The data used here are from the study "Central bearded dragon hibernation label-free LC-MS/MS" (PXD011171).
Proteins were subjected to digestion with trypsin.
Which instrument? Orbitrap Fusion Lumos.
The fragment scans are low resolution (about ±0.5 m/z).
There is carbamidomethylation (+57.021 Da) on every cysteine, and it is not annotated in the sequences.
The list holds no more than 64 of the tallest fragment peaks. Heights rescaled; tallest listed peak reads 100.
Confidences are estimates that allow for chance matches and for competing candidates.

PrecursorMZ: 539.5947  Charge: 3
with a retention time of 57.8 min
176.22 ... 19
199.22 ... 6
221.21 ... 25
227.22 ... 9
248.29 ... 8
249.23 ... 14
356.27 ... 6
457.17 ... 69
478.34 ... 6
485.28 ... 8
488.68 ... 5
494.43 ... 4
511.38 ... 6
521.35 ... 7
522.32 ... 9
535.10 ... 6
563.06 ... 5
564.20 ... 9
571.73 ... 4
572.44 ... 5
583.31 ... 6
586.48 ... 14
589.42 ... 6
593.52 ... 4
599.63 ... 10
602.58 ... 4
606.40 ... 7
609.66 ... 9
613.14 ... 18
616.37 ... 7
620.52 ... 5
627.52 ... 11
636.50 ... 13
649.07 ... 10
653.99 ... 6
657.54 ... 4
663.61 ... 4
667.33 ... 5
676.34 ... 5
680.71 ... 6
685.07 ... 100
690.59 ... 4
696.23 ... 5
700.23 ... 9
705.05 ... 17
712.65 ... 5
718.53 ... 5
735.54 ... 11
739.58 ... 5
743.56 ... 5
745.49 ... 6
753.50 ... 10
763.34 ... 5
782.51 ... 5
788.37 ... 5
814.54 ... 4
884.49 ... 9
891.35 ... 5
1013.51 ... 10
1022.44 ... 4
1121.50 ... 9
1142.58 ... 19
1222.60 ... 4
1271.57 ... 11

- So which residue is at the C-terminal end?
  Lysine, symbol K.

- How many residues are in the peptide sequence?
  Its length is 13 residues.

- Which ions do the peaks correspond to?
  - 248.29: y2
- 478.34: y4
- 606.40: y5
- 753.50: y6
- 884.49: y7
- 1013.51: y8
- 1142.58: y9
- 571.73: y9++
- 1271.57: y10
- 636.50: y10++
- 685.07: y11++
- 735.54: y12++
- 249.23: b2
- 589.42: y5-NH3
- 1121.50: b9-H2O
- 221.21: a2
- 457.17: y11+++ or b4-H2O

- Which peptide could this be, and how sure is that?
  #1 FTPEEEMFKMVTK, 99%

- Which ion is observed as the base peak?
  The ion at m/z 685.07 is y11++, corresponding to the last 11 residues (PEEEMFKMVTK), charge 2+.

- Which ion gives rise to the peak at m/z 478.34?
  m/z 478.34 is identified as y4, representing the last 4 residues (MVTK), charge 1+.

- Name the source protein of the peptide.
  Ankyrin-2 isoform X1 (ANK2, A0ABM5GJJ7), residues 2544 to 2556.